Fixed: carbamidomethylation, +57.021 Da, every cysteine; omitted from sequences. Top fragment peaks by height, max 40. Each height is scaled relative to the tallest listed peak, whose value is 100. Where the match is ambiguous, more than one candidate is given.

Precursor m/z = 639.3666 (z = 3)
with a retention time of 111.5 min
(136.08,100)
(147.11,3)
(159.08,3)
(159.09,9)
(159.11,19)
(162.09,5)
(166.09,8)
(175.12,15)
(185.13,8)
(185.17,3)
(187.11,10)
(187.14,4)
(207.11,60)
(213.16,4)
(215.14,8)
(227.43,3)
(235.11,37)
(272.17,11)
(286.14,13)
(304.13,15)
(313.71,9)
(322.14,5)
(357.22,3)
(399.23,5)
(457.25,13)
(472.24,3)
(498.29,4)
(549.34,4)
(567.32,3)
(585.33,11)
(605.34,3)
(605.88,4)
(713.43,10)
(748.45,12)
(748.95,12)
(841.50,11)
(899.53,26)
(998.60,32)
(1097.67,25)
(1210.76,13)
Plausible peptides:
#1 YASVGDIIVVSVKEAIPR: very strong
Calculated mass: 1915.0779 Da
Precursor mass error: +0.1 ppm
Explained intensity: 86%
From protein: Large ribosomal subunit protein uL14 (rplN, A1B037)
Location: 32-49
Peak assignments: y1 175.12, y2 272.17, y5 585.33, y6 713.43, y6++ 357.22, y8 899.53, y9 998.60, y10 1097.67, y10++ 549.34, y11 1210.76, y11++ 605.88, y14++ 748.45, y16++ 841.50, b2 235.11, b3 322.14, b3-H2O 304.13, a2 207.11, internal AS 159.08, internal SV-CO 159.11, internal AI 185.13, internal IV-CO 185.17, internal SV 187.11, internal IV 213.16, internal GDI 286.14, internal GDII 399.23, Y immonium 136.08, y14++ iso1 748.95

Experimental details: The specimen is from Paracoccus denitrificans PD1222. Recorded for this sample: strain: PD1222; material: cells; time: mid-exponential phase; extract: SDS lysate, tryptic peptides (SP3). Digestion of the proteins employed trypsin. The spectra were recorded on Q Exactive.